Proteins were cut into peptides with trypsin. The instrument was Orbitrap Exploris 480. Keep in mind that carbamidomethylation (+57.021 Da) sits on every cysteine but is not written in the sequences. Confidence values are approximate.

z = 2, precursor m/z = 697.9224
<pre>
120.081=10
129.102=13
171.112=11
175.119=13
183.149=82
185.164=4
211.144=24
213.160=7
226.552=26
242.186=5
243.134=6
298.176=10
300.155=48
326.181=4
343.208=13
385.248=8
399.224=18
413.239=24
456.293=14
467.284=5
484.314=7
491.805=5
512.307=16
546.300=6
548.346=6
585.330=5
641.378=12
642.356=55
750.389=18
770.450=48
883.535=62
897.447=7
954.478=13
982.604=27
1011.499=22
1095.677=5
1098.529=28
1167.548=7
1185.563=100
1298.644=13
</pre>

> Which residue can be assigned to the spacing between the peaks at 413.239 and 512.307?
Here the gap is 99.068, a match for valine (V) with its residue mass of 99.068.

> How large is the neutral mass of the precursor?
From (m/z − 1.00728) × 2 we get 1393.830 Da.

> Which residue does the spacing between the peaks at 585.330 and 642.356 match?
The spacing of 57.026 matches glycine (G), whose residue mass is 57.021.

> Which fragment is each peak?
y1 +R at 175.119 | y3 +PA at 343.208 | y4 +I at 456.293 | y5 +E at 585.330 | y6 +G at 642.356 | y7 +K at 770.450 | y8 +L at 883.535 | y9 +V at 982.604 | y9^2 at 491.805 | y10 +L at 1095.677 | y10^2 at 548.346 | y12^2 +GE at 641.378 | b2 +IG at 171.112 | b3 +E at 300.155 | b4 +L at 413.239 | b5 +V at 512.307 | y3-NH3 at 326.181 | a5 at 484.314 | internal-IP-CO at 183.149 | internal-LV-CO at 185.164 | internal-IP at 211.144 | internal-LV at 213.160 | internal-LK at 242.186 | internal-EL at 243.134 | internal-GELV at 399.224

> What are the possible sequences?
IGELVLKGEIPAR
Reliability: 99%